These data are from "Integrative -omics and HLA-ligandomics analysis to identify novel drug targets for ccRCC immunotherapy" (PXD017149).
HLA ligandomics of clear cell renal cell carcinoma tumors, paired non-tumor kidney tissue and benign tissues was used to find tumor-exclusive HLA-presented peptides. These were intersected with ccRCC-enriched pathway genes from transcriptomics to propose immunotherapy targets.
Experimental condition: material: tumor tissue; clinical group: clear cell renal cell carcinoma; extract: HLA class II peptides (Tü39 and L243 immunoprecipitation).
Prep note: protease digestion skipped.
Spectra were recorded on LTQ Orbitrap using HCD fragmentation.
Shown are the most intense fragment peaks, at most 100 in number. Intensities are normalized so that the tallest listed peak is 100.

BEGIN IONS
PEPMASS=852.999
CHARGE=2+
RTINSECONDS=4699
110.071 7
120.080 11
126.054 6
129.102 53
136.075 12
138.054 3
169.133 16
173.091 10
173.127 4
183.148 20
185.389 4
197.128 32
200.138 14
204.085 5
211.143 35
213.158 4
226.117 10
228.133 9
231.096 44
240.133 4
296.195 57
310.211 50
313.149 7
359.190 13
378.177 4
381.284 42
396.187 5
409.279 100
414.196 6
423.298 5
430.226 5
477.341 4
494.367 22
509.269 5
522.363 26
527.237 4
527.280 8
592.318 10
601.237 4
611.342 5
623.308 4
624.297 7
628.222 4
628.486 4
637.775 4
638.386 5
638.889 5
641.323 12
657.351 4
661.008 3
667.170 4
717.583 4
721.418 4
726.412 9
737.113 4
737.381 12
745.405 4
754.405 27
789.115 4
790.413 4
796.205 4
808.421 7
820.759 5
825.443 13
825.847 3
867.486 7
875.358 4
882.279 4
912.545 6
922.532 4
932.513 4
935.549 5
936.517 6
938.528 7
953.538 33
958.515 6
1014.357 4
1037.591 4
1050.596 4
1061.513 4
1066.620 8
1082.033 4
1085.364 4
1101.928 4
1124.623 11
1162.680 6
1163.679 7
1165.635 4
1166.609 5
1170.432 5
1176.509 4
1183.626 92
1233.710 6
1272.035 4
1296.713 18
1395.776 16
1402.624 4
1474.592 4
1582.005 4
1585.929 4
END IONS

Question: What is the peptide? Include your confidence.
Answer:
1. LPVVLPQSTLNLAKPD [99%]

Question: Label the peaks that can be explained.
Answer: 183.148 is a2+, 211.143 is b2+, 231.096 is y2+, 296.195 is int PVV, 310.211 is b3+, 313.149 is int PQS, 359.190 is y3+, 381.284 is a4+, 409.279 is b4+, 414.196 is int PQST, 430.226 is y4+, 494.367 is a5+, 522.363 is b5+, 527.280 is int PQSTL, 592.318 is y11++, 641.323 is int PQSTLN, 657.351 is y6+, 935.549 is b9+, 958.515 is y9+, 1162.680 is b11+, 1163.679 is b11+ M+1, 1166.609 is y11-NH3+, 1183.626 is y11+, 1296.713 is y12+, 1395.776 is y13+

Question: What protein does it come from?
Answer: Serine protease 23 (PRSS23, O95084), residues 37 to 52.